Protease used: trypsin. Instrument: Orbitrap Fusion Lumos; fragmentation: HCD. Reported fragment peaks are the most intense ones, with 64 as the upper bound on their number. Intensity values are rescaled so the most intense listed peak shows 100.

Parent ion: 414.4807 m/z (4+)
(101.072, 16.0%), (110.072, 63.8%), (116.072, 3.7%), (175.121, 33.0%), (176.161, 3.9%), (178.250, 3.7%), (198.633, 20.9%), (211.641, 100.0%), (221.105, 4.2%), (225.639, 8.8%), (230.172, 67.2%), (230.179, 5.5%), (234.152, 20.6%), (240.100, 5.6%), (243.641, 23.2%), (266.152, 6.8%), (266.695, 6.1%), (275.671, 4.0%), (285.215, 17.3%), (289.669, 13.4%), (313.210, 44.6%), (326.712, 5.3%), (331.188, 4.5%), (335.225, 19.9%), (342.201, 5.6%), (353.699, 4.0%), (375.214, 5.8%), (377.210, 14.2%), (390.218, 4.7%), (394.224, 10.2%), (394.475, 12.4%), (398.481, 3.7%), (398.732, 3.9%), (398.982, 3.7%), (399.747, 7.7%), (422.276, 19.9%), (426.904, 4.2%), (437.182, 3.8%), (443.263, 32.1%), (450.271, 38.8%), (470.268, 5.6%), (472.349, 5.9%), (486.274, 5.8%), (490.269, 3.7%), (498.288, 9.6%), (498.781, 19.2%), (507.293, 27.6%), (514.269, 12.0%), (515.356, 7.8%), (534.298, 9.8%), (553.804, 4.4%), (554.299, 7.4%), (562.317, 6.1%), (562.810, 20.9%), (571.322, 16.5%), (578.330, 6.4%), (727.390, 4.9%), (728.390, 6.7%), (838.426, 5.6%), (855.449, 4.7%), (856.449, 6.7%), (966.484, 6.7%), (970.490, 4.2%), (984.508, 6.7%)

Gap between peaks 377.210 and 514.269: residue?
gap=137.059; residue=histidine (H); residue mass=137.059

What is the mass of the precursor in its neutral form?
That works out to 1653.894 Da: (m/z − 1.00728) × 4.

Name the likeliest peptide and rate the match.
[TMT6plex]-M[Oxidation]HQQSEHK[TMT6plex]R
Conf.: confident, 99%

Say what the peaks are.
230.172 is whole tag; 110.072 is imm(H); 450.271 is b2-CH4SO; 175.121 is y1; 443.263 is y5^2; 507.293 is y6^2; 562.810 is y7-NH3^2; 335.225 is y3^2; 498.781 is y6-NH3^2; 571.322 is y7^2; 101.072 is imm(Q); 377.210 is b1; 514.269 is b2; 498.288 is y6-H2O^2; 515.356 is y2-NH3; 399.747 is y4^2; 578.330 is b3-CH4SO; 266.695 is y2^2; 562.317 is y7-H2O^2; 486.274 is a2; 326.712 is y3-NH3^2; 426.904 is y8^3; 398.732 is p-CH4SO^4 M+1; 398.982 is p-CH4SO^4 M+2; 398.481 is p-CH4SO^4

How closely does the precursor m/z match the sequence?
By calculation the m/z is 414.4767, which means an error of +9.8 ppm.

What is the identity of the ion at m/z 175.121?
Peak at m/z 175.121, assigned y1: the last residue (R), charge 1+.